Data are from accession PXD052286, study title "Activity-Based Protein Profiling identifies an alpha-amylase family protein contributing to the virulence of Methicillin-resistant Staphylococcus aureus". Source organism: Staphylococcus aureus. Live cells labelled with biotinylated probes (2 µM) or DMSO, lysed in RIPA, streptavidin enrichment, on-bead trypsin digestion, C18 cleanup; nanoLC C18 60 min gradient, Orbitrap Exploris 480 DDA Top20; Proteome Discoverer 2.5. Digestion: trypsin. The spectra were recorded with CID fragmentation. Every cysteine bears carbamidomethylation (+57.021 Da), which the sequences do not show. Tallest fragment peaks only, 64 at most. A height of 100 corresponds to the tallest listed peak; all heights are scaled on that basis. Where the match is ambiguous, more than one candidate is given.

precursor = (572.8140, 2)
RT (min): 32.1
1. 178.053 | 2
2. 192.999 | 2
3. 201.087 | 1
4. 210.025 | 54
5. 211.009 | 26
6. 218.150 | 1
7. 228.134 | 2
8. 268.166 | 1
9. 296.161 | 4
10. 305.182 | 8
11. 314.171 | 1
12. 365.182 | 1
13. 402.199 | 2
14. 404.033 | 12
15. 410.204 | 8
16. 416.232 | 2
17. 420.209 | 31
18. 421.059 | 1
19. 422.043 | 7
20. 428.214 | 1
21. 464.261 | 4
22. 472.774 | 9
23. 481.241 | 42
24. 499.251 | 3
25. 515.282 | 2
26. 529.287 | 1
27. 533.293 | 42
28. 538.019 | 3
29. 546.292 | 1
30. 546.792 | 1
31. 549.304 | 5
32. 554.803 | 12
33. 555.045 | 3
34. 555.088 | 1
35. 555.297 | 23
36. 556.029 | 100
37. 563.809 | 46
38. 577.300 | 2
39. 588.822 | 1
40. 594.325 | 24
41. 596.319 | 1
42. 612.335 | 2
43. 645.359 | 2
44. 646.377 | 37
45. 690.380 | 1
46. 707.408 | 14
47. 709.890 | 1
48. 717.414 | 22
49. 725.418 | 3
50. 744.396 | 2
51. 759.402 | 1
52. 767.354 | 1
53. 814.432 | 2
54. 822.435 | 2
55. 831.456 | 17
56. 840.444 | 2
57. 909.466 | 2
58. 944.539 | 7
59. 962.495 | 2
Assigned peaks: 218.150 [y2], 305.182 [y3], 420.209 [y4], 533.293 [y5], 646.377 [y6], 717.414 [y7], 831.456 [y8], 416.232 [y8 2+], 944.539 [y9], 472.774 [y9 2+], 201.087 [b2], 314.171 [b3], 428.214 [b4], 499.251 [b5], 612.335 [b6], 725.418 [b7], 840.444 [b8], 402.199 [y4-H2O], 515.282 [y5-H2O], 814.432 [y8-NH3], 464.261 [y9-NH3 2+], 296.161 [b3-H2O], 410.204 [b4-H2O], 481.241 [b5-H2O], 594.325 [b6-H2O], 707.408 [b7-H2O], 822.435 [b8-H2O], 909.466 [b9-H2O], 563.809 [parent-H2O 2+], 228.134 [int. LN]
Match: EALNALLDSAK
Confidence: 0.99
Modifications: none
Elemental formula: C49H85N13O18
Monoisotopic mass: 1143.6136 Da
Mass error: -0.1 ppm
Bond coverage: 8 of 10
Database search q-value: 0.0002